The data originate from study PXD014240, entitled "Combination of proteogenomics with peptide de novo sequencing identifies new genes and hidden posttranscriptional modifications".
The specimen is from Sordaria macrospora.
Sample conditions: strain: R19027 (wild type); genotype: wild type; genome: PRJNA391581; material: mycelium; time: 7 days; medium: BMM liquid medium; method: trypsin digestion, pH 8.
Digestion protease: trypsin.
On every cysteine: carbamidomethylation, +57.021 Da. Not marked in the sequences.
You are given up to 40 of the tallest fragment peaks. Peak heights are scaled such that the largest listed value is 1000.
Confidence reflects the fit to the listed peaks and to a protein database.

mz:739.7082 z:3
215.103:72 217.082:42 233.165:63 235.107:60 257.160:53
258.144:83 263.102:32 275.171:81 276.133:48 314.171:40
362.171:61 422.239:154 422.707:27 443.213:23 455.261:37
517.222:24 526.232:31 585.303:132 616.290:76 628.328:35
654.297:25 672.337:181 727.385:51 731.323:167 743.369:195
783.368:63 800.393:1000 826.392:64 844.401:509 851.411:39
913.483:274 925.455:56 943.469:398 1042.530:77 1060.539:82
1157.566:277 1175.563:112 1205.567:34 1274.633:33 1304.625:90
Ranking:
1) TDGKDVDLVVDFIGASYFQK | very high, 99%
Mods: none | Share of listed intensity explained: 94% | Bond coverage: 15 of 19 | Protein match: Enoyl reductase (ER) domain-containing protein (SMACR_06578, A0A8S8ZW39) | Measured neutral mass: 2216.103 Da
Fragment ions:
| m/z | ion |
|---|---|
| 215.10 | internal-DV |
| 217.08 | b2 |
| 235.11 | internal-DF-CO |
| 257.16 | y2-H2O |
| 258.14 | y2-NH3 |
| 263.10 | internal-DF |
| 275.17 | y2 |
| 276.13 | internal-FQ |
| 314.17 | internal-VVD |
| 362.17 | internal-VDF |
| 422.24 | y3 |
| 422.71 | b8(2+) |
| 443.21 | internal-DVDL |
| 517.22 | b5 |
| 526.23 | internal-SYFQ |
| 585.30 | y4 |
| 616.29 | b6 |
| 672.34 | y5 |
| 731.32 | b7 |
| 743.37 | y6 |
| 783.37 | y7-NH3 |
| 800.39 | y7 |
| 826.39 | b8-H2O |
| 844.40 | b8 |
| 913.48 | y8 |
| 925.46 | b9-H2O |
| 943.47 | b9 |
| 1042.53 | b10 |
| 1060.54 | y9 |
| 1157.57 | b11 |
| 1175.56 | y10 |
| 1274.63 | y11 |
| 1304.63 | b12 |